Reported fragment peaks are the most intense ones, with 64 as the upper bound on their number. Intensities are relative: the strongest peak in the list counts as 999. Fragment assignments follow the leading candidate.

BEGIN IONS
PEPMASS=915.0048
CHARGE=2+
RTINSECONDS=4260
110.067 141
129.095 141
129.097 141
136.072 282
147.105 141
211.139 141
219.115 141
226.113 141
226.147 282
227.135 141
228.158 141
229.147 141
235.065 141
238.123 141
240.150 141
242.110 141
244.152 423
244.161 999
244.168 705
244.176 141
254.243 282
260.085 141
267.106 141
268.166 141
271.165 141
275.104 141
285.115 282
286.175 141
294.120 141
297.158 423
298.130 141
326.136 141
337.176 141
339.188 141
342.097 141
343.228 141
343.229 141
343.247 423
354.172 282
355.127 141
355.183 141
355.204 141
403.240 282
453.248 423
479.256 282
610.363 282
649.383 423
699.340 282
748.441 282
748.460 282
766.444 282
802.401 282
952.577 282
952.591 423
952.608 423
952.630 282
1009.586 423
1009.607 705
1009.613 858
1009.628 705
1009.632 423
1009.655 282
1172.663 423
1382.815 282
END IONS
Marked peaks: 244.17 (y2), 343.23 (y3), 952.58 (y10), 1009.61 (y11), 1172.66 (y12), 1382.82 (y14), 227.14 (y2-NH3), 285.12 (b4-H2O)
First choice: AGSSSGPLYGPGAAVTIVPK
Est. probability: 90%
PTMs: none; Mass error: +12.0 ppm; Share of listed intensity explained: 17%; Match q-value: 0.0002; Residues the ladder does not order: A1-G6, P7-L8, P11-I17, P19-K20

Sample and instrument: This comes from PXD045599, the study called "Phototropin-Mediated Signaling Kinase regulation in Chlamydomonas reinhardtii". The specimen is from Chlamydomonas reinhardtii. The digest was prepared with trypsin. MS used: TripleTOF 5600.